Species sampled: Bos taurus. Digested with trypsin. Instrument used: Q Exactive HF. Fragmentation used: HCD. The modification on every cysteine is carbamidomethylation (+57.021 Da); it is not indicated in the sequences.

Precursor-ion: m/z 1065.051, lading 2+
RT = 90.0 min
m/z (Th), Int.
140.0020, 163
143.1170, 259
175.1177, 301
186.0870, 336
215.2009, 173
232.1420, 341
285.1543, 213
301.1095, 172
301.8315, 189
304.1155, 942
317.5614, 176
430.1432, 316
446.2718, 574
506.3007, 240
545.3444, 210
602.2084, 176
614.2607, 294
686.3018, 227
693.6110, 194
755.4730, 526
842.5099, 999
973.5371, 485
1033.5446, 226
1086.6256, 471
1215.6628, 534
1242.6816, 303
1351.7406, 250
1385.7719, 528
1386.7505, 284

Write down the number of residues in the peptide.
Number of residues: 21.

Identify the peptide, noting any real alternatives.
#1 AVNADGSEGLELMSPIVTIGR	near certain

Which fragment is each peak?
143.1170: a2, 175.1177: y1, 186.0870: int(NA), 232.1420: y2, 285.1543: b3, 446.2718: y4, 545.3444: y5, 755.4730: y7, 842.5099: y8, 973.5371: y9, 1086.6256: y10, 1215.6628: y11, 1385.7719: y13

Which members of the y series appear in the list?
y1, y2, y4, y5, y7, y8, y9, y10, y11 and y13.